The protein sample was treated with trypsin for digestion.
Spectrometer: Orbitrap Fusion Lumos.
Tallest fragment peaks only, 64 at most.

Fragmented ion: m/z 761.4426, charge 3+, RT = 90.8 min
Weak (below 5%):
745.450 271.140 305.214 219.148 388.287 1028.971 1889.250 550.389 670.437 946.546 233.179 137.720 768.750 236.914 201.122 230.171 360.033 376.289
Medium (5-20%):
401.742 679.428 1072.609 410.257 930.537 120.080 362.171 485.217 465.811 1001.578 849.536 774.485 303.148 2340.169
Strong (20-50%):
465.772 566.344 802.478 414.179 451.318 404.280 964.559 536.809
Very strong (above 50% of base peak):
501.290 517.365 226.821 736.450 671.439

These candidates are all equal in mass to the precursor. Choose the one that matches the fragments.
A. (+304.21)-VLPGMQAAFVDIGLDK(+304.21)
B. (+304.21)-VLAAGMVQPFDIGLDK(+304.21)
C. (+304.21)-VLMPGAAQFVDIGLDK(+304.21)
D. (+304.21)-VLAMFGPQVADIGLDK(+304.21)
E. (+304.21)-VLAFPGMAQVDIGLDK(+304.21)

A, which is (+304.21)-VLPGMQAAFVDIGLDK(+304.21). The matched b and y ions number 13 for A, 8 for B, 11 for C, 8 for D and 8 for E.

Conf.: 99%
Annotated peaks: 517.365 b2 | 736.450 y4 | 671.439 b4 | 566.344 y2 | 802.478 b5 | 414.179 int. PGMQ | 451.318 y1 | 404.280 b1 | 964.559 y6 | 679.428 y3 | 1072.609 b8 | 930.537 b6 | 120.080 imm. F | 362.171 int. FVD | 485.217 int. PGMQA | 1001.578 b7 | 849.536 y5 | 774.485 a5 | 271.140 int. QAA | 305.214 intact tag | 946.546 y6-H2O | 376.289 a1